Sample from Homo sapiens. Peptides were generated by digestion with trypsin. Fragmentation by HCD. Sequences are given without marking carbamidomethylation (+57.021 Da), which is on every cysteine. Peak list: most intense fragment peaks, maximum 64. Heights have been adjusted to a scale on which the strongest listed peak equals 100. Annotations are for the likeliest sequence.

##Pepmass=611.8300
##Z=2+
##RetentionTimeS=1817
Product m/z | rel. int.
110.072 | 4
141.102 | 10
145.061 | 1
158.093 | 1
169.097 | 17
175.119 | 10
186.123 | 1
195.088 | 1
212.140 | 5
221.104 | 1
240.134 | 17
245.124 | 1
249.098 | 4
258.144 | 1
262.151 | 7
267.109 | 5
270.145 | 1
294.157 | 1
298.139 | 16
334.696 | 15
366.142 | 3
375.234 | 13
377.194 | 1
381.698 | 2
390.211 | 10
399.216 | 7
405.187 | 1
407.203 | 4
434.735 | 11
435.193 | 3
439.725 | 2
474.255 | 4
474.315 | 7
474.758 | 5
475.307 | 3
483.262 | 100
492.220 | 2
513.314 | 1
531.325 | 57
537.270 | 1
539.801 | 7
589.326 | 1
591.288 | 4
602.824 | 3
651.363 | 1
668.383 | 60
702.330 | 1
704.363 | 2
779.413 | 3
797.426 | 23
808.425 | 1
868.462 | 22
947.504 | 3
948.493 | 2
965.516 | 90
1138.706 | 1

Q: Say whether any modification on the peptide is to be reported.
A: No, none to report.

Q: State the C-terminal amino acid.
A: R, that is, arginine.

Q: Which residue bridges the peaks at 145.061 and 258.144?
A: Here the gap is 113.083, a match for leucine or isoleucine (L/I) with its residue mass of 113.084.

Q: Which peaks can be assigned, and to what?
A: 110.072 = immonium H | 141.102 = internal-PA-CO | 145.061 = b2 | 158.093 = y1-NH3 | 169.097 = internal-PA | 175.119 = y1 | 195.088 = internal-HG | 240.134 = b3-H2O | 245.124 = y2-NH3 | 249.098 = internal-EH-H2O | 258.144 = b3 | 262.151 = y2 | 267.109 = internal-EH | 294.157 = internal-HGV | 298.139 = internal-PAE | 334.696 = y6++ | 375.234 = y3 | 390.211 = y7-H2O++ | 399.216 = y7++ | 434.735 = y8++ | 474.255 = y9-H2O++ | 474.758 = y9-H2O++ 13C | 483.262 = y9++ | 492.220 = internal-PAEHG | 513.314 = y5-H2O | 531.325 = y5 | 537.270 = b6-H2O | 539.801 = y10++ | 591.288 = internal-PAEHGV | 602.824 = parent-H2O++ | 651.363 = y6-NH3 | 668.383 = y6 | 779.413 = y7-H2O | 797.426 = y7 | 868.462 = y8 | 947.504 = y9-H2O | 948.493 = y9-NH3 | 965.516 = y9

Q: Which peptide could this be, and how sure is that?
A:
- GSLPAEHGVLSR [very strong]

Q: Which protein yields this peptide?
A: Cyclic AMP-responsive element-binding protein 3 (CREB3, O43889), residues 253 to 264.

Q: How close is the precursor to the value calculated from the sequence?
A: The deviation from the calculated m/z of 611.8306 is -0.9 ppm.